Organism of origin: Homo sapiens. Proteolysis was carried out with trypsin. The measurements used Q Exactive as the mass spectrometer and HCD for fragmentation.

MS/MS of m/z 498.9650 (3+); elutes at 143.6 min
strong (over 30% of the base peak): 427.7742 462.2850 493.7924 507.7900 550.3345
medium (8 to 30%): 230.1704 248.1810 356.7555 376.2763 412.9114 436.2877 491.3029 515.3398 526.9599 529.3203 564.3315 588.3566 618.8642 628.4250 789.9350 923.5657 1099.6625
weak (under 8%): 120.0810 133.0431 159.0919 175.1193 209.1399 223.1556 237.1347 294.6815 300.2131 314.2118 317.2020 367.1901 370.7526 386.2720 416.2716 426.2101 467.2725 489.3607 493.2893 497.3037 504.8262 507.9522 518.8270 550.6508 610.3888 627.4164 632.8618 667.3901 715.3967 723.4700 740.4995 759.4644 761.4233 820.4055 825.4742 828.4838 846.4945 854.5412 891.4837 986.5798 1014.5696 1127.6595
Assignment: (tmt)-RQLLNC(cam)LHVI, 98%
Modifications: a TMT 6/10/11-plex tag on the N-terminus and carbamidomethylation on C6
Elemental formula: C63[13C]4H116N19[15N]O16S
Precursor mass error: +1.9 ppm
Intensity explained: 37%
Bond coverage: 7 of 9
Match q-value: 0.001
Peptide ends: one end was not made by the enzyme
Residues the ladder does not order: Q2-L3, V9-I10
Fragment annotation: {"b1": 386.2720, "b3": 627.4164, "b3^2": 314.2118, "b4": 740.4995, "b4^2": 370.7526, "b5": 854.5412, "b5^2": 427.7742, "b6": 1014.5696, "b6^2": 507.7900, "b7": 1127.6595, "b7^2": 564.3315, "b8^2": 632.8618, "b2-NH3": 497.3037, "b3-NH3": 610.3888, "b4-NH3": 723.4700, "a6": 986.5798, "a7": 1099.6625, "p-NH3^3": 493.2893, "immonium C(cam)": 133.0431, "tag ion": 230.1704}